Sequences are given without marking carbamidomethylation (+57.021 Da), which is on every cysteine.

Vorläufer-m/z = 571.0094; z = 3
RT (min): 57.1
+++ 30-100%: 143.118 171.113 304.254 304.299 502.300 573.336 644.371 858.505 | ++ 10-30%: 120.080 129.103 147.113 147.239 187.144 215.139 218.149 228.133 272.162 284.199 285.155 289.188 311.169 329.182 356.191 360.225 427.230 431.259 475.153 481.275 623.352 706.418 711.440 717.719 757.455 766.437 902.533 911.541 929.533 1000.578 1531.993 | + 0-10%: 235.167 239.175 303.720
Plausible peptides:
1. GILTGLGVAATLAAAAAAAK	99%
Mods: none
Chemical formula: C76H135N21O23
Backbone bonds with an ion: 14 of 19
Protein: Dense granule protein 4 (GRA4, Q27002)
Taxon: Toxoplasma gondii
What each peak is: {"y1": 147.11, "y2": 218.15, "y3": 289.19, "y4": 360.23, "y5": 431.26, "y6": 502.30, "y7": 573.34, "y8": 644.37, "y9": 757.46, "y10": 858.51, "y11": 929.53, "y12": 1000.58, "b2": 171.11, "b3": 284.20, "b8": 711.44, "y1-H2O": 129.10, "y3-NH3": 272.16, "y11-H2O": 911.54, "a2": 143.12, "internal-LT-CO": 187.14, "internal-LT": 215.14, "internal-GLG": 228.13, "internal-AAAA": 285.16, "internal-TGLG": 329.18}

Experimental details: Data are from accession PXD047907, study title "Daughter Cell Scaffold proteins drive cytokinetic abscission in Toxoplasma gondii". The sample derives from Toxoplasma gondii GT1. Sample conditions: material: tachyzoites. Digest: trypsin. Measurements were performed with Q Exactive as the instrument.